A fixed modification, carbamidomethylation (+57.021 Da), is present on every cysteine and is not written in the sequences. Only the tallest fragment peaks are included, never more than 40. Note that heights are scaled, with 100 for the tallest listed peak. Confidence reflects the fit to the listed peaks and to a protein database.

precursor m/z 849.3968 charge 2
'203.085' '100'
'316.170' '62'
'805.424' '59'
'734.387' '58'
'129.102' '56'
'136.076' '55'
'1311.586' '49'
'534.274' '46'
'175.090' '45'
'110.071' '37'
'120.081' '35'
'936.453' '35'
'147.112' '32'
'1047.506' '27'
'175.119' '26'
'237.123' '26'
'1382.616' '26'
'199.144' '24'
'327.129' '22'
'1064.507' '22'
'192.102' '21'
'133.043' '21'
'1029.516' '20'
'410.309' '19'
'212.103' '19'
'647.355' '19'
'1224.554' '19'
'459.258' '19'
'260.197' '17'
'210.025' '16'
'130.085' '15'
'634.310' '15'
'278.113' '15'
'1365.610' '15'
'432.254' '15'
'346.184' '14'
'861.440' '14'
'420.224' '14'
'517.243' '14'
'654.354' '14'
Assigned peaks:
- y1, 147.112
- y2, 260.197
- y3, 420.224
- y4, 534.274
- y5, 647.355
- y6, 734.387
- y7, 805.424
- y8, 936.453
- y10, 1224.554
- y11, 1311.586
- y12, 1382.616
- b2, 203.085
- b3, 316.170
- y1-H2O, 129.102
- y1-NH3, 130.085
- y4-NH3, 517.243
- y9-NH3, 1047.506
- y12-NH3, 1365.610
- a2, 175.090
- imm(C(cam)), 133.043
First choice: AMIASCQMASLNCLK
Chance of being right: 0.99
Mass error: +1.3 ppm
Bonds covered: 12 of 14
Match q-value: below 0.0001
Protein: Uncharacterized protein (DPMN_113168, A0A9D4KHY8)
Position in protein: 157-171
Precursor neutral mass: 1696.779 Da

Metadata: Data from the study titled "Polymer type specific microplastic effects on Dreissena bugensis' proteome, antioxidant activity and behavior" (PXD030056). Taxonomy: Dreissena rostriformis bugensis. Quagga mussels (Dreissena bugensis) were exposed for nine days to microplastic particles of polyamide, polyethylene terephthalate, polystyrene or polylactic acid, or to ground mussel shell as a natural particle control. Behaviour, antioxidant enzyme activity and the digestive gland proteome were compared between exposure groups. Sample details: material: digestive gland. Peptides were produced with trypsin as the protease. Data acquired on Q Exactive HF-X.